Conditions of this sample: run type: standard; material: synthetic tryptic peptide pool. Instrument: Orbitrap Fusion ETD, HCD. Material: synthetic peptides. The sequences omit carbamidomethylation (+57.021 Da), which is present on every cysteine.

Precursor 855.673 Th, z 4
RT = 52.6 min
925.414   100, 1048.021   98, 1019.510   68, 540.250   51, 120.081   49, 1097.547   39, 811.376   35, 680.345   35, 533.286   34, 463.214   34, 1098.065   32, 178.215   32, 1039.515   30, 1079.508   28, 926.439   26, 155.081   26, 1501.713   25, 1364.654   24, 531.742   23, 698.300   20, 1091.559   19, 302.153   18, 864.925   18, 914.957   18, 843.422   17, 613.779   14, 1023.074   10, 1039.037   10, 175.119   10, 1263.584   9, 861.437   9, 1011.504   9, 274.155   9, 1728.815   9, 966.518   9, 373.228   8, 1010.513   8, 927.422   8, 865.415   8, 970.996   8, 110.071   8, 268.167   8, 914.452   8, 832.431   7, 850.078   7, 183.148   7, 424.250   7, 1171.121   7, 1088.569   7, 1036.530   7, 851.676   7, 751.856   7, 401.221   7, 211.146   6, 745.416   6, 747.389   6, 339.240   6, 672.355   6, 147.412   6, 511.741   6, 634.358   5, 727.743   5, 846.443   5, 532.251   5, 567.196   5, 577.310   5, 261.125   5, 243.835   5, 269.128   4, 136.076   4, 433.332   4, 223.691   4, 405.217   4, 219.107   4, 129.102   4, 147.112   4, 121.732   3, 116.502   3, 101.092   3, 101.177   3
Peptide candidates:
  M[Oxidation]GEHNLLNPGFVGPLVNIHTGDTFYFPNFR | very high, 99%
Modified residues: oxidation on M1
Formula: C158H227N41O43S
Theoretical neutral mass: 3418.6557 Da
Intensity explained: 81%
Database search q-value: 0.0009
Neutral mass: 3418.663 Da
What each peak is:
175.12 → y1
533.29 → y4
680.35 → y5
843.42 → y6
1091.56 → y8
1263.58 → y10
1364.65 → y11
1501.71 → y12
1728.82 → y14
864.93 → y14++
914.45 → y15++
971.00 → y16++
1019.51 → y17++
1048.02 → y18++
1097.55 → y19++
1171.12 → y20++
832.43 → y22+++
698.30 → b6
811.38 → b7
925.41 → b8
463.21 → b8++
511.74 → b9++
1079.51 → b10
540.25 → b10++
613.78 → b11++
846.44 → b16++
1010.51 → y17-H2O++
1039.04 → y18-H2O++
1039.52 → y18-NH3++
1088.57 → y19-H2O++
567.20 → b5-H2O
747.39 → b7-CH4SO
861.44 → b8-CH4SO
531.74 → b10-NH3++
155.08 → internal PG
183.15 → internal PL-CO
211.15 → internal PL
268.17 → internal GPL
269.13 → internal NPG
302.15 → internal PGF
401.22 → internal PGFV
424.25 → internal PLVN
110.07 → Imm-H
120.08 → Imm-F
136.08 → Imm-Y
532.25 → b10-NH3++ 13C
865.42 → y14++ 13C
1098.07 → y19++ 13C